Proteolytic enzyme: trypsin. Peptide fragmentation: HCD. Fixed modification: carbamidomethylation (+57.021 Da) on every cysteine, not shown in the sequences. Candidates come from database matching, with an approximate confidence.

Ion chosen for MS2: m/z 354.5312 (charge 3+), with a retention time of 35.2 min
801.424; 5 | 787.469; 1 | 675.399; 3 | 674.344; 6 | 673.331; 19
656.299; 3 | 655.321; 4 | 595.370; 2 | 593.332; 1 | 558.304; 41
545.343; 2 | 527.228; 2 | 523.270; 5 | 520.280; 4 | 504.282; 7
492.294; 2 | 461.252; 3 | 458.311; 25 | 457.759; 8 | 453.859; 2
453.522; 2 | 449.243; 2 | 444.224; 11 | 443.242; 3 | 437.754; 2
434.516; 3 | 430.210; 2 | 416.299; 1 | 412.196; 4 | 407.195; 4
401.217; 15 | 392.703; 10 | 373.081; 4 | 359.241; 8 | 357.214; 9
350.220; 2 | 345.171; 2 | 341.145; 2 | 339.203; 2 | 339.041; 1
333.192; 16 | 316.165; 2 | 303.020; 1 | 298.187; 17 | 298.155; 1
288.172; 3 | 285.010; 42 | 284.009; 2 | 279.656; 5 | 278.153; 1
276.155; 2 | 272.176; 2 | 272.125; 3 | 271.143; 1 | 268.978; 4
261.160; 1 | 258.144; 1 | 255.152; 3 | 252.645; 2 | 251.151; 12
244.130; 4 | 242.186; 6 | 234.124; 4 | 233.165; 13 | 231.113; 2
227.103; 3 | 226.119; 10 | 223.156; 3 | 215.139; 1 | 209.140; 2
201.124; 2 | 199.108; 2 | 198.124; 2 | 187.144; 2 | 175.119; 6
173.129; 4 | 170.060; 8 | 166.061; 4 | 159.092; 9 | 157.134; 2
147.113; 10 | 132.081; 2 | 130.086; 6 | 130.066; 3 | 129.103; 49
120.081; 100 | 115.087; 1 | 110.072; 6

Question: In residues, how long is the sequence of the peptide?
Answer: 8 residues long.

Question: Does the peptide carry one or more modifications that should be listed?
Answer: No modification to report.

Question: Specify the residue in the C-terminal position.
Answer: Lysine, K.

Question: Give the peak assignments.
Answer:
147.11: y1
333.19: y2
461.25: y3
558.30: y4
279.66: y4^2+
673.33: y5
801.42: y6
401.22: y6^2+
457.76: y7^2+
261.16: b2
504.28: b4
252.65: b4^2+
129.10: y1-18
130.09: y1-17
316.17: y2-17
443.24: y3-18
444.22: y3-17
271.14: y4-17^2+
655.32: y5-18
656.30: y5-17
392.70: y6-17^2+
244.13: b4-17^2+
233.17: a2
198.12: internal PQ-28
226.12: internal PQ
242.19: internal LK
341.15: internal DPQ
357.21: internal LKD
412.20: internal PQW
527.23: internal DPQW
120.08: imm(F)
159.09: imm(W)

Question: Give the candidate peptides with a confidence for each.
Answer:
  FLKDPQWK: 0.99

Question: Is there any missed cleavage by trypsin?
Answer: 1; cleavage was missed after K3.

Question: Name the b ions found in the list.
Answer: b2 and b4.